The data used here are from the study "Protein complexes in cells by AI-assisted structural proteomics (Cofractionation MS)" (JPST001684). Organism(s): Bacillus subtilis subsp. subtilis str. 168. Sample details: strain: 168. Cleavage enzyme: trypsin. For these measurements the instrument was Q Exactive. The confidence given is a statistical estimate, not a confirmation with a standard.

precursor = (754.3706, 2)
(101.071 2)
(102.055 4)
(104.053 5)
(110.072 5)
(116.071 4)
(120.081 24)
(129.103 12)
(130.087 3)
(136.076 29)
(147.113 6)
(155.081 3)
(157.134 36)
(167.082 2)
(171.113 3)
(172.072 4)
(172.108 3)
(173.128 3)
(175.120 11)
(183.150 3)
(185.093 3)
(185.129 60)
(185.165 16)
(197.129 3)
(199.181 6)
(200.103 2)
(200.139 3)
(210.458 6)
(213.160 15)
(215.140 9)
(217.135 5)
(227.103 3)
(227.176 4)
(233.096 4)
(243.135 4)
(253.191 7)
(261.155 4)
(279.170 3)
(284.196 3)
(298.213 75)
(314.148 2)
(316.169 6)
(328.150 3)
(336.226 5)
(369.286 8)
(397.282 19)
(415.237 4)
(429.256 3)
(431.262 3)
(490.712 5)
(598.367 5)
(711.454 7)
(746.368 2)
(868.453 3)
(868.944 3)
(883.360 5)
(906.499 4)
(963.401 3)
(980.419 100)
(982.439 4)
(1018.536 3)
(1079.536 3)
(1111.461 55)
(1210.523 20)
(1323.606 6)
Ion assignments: no ion series assigned
Candidate peptides: no confident match
Observed mass: 1506.727 Da